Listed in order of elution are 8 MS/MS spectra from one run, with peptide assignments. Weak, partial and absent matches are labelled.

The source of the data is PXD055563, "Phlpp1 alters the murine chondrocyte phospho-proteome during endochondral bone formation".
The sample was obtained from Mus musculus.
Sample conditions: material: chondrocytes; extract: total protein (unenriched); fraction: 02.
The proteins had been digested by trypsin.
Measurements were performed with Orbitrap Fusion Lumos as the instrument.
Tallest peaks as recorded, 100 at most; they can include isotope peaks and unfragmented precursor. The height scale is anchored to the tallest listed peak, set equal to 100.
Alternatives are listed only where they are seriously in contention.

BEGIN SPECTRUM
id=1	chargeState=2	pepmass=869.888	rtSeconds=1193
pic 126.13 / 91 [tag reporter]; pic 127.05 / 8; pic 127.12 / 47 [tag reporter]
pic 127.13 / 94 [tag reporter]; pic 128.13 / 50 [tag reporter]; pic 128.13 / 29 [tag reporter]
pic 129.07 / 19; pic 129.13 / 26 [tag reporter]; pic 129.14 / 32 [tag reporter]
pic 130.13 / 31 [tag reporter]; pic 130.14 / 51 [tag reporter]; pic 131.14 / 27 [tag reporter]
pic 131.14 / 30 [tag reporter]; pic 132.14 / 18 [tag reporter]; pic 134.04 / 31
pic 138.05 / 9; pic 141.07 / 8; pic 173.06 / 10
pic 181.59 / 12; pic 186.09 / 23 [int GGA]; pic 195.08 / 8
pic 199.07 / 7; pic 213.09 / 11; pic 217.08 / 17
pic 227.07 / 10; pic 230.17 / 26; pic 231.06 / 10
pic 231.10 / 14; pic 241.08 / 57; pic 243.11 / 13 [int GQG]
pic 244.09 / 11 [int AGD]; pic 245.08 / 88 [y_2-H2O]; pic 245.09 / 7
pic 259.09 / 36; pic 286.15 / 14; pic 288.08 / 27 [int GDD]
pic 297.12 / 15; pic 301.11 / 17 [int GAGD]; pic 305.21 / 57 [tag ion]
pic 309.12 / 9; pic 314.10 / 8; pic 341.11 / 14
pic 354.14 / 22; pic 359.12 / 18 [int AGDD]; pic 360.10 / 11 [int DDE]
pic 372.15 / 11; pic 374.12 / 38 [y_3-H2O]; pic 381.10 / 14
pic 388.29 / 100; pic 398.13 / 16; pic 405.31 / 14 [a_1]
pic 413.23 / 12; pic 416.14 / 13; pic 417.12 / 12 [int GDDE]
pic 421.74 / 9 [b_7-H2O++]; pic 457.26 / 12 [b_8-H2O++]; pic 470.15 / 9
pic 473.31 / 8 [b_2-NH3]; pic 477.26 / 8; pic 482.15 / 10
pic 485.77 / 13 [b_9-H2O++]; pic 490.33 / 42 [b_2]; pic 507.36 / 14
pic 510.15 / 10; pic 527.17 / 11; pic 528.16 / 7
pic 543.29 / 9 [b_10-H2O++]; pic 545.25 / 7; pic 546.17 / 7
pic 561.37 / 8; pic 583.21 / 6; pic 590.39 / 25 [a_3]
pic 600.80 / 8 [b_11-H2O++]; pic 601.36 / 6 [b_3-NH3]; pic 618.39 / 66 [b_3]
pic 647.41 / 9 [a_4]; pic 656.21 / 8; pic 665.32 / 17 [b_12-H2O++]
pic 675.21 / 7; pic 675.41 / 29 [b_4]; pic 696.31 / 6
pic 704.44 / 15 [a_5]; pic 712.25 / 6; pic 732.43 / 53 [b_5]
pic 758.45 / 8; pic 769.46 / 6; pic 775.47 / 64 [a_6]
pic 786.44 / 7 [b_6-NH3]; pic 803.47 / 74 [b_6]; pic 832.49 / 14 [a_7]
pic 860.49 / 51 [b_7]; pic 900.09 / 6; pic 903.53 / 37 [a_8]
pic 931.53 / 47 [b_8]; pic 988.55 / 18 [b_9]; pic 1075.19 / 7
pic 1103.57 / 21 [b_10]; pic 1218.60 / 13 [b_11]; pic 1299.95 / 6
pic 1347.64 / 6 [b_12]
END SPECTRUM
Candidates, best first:
#1 K(+304.21)GQGGAGAGDDEEED, probability 95%
Formula: C62[13C]7H108N18[15N]2O32
Backbone bonds with an ion: 11 of 14

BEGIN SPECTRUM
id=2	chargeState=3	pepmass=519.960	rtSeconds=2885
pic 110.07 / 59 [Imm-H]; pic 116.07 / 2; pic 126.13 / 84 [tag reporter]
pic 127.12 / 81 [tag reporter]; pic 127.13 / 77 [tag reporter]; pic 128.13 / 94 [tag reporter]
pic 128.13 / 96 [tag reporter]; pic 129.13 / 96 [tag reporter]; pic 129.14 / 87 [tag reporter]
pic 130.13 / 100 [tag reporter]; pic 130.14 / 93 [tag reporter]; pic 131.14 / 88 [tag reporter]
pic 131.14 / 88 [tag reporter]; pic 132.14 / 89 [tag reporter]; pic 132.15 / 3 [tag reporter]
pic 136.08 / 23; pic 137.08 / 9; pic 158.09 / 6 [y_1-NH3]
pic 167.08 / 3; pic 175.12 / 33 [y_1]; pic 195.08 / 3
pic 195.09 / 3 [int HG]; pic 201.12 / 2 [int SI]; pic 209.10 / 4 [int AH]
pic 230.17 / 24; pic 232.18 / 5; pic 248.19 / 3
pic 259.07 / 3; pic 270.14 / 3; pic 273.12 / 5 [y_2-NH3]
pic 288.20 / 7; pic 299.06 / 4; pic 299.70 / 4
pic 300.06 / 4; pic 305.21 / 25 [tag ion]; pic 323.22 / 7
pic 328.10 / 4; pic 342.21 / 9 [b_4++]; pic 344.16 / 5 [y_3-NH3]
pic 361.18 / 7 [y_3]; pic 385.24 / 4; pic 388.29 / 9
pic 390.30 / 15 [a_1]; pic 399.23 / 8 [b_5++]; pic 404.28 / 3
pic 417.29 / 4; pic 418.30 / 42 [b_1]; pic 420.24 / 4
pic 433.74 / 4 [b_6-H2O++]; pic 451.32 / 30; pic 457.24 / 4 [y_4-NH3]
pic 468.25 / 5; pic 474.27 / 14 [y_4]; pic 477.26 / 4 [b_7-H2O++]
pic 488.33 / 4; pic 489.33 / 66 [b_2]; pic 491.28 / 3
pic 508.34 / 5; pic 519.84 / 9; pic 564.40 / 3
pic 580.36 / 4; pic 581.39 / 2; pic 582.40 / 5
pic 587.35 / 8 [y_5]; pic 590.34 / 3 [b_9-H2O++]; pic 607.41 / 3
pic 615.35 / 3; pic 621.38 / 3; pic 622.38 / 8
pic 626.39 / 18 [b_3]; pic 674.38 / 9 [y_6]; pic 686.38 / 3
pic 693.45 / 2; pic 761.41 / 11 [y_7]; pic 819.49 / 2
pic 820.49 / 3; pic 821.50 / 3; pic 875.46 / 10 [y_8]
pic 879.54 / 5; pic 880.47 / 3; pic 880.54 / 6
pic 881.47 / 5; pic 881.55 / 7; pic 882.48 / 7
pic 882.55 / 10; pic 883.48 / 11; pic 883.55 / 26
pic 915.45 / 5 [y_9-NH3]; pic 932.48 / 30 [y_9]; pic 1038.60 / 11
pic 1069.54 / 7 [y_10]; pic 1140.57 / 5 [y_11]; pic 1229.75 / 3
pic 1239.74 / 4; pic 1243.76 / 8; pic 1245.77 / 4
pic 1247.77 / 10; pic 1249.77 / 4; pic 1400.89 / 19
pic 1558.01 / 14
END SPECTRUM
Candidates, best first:
#1 (+304.21)-IAHGNSSIIADR, probability 99%
Formula: C60[13C]7H113N19[15N]2O21
Backbone bonds with an ion: 10 of 11
Specificity: one end was not made by the enzyme

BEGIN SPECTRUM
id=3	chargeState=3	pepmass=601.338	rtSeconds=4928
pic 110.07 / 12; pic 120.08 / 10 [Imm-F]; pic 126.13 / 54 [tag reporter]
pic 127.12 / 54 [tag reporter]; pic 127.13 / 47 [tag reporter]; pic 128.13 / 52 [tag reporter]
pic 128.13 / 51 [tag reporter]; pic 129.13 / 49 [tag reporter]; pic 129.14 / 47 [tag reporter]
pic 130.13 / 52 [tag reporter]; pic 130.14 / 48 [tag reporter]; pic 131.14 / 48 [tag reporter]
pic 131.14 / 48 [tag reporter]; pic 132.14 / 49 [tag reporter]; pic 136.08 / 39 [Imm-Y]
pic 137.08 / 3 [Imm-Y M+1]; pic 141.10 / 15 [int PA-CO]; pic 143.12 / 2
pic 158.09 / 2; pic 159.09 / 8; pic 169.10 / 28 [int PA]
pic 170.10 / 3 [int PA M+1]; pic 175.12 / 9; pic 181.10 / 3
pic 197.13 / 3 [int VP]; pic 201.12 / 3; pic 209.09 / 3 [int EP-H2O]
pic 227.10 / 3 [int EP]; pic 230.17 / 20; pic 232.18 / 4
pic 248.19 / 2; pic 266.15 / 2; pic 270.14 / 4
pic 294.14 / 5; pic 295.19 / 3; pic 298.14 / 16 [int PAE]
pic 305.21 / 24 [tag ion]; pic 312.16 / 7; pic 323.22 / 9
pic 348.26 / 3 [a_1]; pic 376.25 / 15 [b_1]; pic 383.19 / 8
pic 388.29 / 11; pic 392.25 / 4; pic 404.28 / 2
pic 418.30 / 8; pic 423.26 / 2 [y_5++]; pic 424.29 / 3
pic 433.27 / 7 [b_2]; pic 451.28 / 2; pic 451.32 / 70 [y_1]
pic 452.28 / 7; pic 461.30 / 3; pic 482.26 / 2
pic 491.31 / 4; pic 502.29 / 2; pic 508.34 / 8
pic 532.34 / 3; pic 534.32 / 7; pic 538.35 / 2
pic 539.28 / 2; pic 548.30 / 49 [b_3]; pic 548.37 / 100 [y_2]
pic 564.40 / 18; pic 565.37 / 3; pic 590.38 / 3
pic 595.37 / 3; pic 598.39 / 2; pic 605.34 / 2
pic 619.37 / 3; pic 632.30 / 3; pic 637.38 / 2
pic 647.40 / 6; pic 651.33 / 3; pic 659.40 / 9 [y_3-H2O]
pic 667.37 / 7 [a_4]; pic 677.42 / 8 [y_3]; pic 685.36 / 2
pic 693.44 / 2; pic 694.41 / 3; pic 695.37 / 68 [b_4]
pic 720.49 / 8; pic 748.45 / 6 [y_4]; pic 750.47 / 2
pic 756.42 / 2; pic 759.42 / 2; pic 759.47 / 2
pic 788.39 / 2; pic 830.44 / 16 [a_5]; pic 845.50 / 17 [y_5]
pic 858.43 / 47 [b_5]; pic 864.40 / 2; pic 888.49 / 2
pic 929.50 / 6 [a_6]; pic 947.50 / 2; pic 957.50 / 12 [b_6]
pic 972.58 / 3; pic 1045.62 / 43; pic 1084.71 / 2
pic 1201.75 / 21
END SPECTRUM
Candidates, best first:
#1 (+304.21)-AGN(+0.98)FYVPAEPK(+304.21), probability 99%
Formula: C72[13C]14H130N14[15N]4O23
Backbone bonds with an ion: 10 of 10

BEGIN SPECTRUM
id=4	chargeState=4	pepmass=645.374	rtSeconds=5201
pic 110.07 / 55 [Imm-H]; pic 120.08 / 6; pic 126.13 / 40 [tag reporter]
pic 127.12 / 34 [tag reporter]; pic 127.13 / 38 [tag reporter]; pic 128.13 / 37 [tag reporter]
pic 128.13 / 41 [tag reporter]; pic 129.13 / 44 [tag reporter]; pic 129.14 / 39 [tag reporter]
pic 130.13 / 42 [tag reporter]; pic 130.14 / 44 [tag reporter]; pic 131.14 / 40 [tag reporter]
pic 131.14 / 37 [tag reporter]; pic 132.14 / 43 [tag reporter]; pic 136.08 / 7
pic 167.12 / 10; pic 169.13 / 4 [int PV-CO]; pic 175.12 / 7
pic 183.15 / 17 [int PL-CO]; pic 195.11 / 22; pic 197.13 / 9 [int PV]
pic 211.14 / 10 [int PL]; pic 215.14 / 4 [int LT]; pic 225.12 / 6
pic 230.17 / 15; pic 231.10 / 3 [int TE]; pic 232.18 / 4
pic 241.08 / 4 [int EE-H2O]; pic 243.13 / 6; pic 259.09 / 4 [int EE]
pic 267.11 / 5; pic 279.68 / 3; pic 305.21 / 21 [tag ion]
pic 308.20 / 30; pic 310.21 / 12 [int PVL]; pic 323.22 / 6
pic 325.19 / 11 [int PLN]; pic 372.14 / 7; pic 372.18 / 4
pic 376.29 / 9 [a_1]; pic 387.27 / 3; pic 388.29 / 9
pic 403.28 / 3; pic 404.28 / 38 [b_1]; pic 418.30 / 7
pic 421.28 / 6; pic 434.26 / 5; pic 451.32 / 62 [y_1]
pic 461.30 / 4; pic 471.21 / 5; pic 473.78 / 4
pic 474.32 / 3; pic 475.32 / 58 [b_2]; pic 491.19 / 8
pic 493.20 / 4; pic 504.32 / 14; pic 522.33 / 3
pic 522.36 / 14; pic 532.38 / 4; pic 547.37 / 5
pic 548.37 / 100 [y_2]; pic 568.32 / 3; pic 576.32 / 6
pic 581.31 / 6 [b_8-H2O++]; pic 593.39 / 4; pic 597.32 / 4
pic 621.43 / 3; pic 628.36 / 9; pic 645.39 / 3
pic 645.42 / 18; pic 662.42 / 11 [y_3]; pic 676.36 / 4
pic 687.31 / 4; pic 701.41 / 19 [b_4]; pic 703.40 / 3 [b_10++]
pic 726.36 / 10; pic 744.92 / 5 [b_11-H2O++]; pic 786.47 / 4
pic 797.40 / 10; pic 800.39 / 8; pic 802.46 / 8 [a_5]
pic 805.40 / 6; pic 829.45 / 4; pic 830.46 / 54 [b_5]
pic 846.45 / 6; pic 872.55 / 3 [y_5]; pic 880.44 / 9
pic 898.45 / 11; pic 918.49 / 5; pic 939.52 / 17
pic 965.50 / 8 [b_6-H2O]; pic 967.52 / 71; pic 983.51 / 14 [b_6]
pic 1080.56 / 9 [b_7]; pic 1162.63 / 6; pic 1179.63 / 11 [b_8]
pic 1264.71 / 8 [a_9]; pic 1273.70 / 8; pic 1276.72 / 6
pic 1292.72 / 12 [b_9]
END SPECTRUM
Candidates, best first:
#1 (+304.21)-VAPEEH(+15.99)PVLLTEAPLNPK(+304.21), probability 50%
#2 (+304.21)-VAPEEHP(+15.99)VLLTEAPLNPK(+304.21), probability 25%
#3 something else, probability 25%
These differ only in where the modification sits.

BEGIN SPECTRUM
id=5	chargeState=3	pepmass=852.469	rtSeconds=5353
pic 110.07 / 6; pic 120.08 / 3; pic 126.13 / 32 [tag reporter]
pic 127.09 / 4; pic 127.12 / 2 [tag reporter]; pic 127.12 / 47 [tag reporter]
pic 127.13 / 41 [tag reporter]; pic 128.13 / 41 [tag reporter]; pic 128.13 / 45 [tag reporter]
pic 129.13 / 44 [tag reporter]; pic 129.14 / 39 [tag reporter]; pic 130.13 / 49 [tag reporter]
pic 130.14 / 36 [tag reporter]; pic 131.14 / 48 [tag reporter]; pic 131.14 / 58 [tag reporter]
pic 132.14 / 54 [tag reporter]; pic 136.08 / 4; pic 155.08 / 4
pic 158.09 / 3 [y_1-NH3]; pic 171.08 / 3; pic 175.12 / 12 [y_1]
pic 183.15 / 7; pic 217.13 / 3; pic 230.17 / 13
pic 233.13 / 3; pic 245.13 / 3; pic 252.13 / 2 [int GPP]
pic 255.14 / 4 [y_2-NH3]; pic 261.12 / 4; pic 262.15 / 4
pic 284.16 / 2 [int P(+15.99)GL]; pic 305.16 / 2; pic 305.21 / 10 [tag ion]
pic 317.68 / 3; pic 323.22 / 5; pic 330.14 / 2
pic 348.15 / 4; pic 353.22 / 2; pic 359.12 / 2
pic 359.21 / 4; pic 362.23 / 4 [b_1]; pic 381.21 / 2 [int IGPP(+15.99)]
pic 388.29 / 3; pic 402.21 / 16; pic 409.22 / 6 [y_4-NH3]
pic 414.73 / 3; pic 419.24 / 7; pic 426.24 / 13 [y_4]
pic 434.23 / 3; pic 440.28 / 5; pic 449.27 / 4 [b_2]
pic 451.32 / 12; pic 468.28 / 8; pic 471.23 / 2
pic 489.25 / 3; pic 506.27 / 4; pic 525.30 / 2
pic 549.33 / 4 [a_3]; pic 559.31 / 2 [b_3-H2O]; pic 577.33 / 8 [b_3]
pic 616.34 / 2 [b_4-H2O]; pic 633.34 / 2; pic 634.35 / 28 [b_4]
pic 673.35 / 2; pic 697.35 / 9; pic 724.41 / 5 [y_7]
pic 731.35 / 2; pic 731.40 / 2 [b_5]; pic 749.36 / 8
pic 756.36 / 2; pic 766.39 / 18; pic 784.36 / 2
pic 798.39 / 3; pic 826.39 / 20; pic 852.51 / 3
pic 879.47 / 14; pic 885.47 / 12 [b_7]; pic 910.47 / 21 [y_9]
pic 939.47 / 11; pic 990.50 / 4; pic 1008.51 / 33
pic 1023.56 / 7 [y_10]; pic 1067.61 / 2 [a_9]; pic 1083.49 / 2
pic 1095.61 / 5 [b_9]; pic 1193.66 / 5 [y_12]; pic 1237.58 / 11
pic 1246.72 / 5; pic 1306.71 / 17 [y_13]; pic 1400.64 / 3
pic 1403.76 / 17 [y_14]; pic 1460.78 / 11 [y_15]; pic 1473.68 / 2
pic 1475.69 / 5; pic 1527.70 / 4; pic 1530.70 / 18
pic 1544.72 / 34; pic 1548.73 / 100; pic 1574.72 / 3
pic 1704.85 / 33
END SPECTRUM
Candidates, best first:
#1 (+304.21)-GSQGPPGPIGPP(+15.99)GLIGEQGIPGPR, probability 75%
#2 something else, probability 25%

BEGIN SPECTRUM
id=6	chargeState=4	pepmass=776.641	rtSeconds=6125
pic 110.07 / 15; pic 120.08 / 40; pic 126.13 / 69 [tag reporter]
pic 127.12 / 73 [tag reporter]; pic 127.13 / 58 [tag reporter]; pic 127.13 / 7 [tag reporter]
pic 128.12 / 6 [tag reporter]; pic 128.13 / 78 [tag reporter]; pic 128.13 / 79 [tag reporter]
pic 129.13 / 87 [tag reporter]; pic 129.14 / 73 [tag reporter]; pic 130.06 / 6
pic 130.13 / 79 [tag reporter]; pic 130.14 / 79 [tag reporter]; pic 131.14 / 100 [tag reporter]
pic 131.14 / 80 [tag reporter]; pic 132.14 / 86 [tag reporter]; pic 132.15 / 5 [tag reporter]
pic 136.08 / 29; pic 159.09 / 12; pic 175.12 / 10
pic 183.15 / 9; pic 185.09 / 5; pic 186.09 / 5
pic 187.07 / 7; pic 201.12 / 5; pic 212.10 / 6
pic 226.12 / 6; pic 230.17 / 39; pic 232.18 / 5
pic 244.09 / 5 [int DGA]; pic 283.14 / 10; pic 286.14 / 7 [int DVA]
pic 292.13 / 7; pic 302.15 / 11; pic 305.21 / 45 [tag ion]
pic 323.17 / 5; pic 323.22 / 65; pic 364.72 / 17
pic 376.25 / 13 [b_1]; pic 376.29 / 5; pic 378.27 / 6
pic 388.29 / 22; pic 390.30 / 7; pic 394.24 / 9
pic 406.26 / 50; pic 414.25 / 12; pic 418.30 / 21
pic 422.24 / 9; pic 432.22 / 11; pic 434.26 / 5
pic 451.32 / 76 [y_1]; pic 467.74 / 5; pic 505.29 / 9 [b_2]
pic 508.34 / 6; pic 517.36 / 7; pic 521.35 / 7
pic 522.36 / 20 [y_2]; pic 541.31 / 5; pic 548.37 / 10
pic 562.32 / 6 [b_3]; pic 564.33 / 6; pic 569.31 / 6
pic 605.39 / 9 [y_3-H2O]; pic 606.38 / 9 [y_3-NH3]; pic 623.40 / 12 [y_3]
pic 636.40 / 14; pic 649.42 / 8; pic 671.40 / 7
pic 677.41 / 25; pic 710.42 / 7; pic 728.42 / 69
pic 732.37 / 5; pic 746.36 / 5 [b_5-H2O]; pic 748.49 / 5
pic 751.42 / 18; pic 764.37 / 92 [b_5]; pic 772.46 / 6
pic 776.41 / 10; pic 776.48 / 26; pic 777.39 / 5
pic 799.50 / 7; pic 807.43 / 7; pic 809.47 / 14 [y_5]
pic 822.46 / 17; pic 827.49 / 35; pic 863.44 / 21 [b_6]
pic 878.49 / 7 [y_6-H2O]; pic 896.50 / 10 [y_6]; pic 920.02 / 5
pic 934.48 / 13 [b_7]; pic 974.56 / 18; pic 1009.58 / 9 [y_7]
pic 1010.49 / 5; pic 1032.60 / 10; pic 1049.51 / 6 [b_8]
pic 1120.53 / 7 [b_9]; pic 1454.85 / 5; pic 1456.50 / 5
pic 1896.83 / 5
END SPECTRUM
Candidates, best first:
#1 (+304.21)-AEGSDVAN(+0.98)AVLDGADC(+57.02)IMLSGETAK(+304.21), probability 99%
Formula: C117[13C]14H217N29[15N]4O48S2
Backbone bonds with an ion: 14 of 24

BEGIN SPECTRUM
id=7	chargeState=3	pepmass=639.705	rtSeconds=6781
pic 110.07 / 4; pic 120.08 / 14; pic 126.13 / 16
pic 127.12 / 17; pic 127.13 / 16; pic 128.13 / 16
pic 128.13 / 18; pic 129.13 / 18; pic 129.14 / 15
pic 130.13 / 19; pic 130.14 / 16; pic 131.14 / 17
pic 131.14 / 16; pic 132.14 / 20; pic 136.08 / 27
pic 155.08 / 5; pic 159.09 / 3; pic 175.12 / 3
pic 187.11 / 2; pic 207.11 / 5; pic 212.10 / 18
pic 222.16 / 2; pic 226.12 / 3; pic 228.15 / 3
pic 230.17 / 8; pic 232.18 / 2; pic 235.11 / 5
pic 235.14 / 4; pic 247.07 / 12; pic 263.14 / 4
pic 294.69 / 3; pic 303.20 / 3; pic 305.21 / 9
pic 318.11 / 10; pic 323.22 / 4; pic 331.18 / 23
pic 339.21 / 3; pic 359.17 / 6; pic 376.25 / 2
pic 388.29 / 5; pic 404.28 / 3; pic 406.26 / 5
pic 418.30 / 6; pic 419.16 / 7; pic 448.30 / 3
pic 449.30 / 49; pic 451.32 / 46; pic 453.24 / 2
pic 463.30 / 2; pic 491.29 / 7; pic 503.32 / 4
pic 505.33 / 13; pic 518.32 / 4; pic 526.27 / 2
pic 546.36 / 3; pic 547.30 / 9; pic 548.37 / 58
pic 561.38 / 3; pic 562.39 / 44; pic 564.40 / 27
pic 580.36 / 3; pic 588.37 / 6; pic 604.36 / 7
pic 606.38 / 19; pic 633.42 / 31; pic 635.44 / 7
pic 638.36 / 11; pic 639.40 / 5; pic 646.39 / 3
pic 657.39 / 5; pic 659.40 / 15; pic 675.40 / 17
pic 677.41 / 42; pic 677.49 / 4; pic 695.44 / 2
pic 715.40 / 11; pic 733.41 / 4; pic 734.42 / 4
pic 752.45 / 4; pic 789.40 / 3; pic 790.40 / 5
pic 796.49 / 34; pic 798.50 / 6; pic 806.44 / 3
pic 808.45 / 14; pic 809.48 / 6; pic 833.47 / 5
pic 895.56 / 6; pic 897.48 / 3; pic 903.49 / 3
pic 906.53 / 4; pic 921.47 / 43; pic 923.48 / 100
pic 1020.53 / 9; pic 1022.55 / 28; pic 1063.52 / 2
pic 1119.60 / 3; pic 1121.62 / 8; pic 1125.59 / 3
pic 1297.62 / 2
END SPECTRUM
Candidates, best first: none found

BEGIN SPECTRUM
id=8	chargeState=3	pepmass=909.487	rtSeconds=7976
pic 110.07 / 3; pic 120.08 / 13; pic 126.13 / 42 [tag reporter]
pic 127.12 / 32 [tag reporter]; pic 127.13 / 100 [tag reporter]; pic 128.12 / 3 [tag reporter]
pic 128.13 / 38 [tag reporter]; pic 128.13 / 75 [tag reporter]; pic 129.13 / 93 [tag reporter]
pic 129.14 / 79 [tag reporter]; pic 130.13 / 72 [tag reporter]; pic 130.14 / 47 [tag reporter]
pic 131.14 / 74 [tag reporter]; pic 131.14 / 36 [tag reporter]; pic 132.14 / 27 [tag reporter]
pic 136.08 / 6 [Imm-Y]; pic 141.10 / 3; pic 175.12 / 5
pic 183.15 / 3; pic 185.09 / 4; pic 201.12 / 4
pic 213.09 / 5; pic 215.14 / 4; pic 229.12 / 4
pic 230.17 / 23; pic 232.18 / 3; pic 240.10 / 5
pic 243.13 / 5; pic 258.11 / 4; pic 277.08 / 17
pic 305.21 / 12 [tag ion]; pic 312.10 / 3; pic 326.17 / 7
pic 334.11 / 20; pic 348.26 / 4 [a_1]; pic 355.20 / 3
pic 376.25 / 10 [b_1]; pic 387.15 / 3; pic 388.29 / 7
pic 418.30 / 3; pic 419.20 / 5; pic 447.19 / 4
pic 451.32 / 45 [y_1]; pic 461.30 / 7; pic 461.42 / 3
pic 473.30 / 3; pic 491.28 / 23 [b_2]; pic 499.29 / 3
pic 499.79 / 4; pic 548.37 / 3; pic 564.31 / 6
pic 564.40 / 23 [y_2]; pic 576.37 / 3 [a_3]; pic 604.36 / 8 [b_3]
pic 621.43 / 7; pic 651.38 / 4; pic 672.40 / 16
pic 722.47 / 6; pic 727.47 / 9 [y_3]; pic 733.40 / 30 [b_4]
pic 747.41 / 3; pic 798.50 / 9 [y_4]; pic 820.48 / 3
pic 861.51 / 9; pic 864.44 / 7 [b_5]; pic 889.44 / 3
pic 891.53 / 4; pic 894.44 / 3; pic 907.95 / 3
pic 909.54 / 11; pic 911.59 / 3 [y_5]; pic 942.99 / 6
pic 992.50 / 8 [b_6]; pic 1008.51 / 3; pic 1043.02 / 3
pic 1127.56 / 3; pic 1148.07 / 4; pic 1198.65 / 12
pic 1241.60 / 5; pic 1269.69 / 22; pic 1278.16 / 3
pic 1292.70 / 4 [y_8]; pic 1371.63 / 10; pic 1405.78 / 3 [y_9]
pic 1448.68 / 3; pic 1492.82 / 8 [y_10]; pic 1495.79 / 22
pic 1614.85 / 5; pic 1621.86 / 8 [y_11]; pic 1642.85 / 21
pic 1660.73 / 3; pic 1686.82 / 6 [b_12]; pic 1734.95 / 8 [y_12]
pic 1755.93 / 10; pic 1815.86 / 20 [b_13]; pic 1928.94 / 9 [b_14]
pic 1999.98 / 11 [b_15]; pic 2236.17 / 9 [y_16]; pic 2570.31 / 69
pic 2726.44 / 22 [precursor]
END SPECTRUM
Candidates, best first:
#1 (+304.21)-ADLEMQIESLTEELAYLK(+304.21) + a sodium ion in place of a proton (+21.982 Da) (site open), probability 90%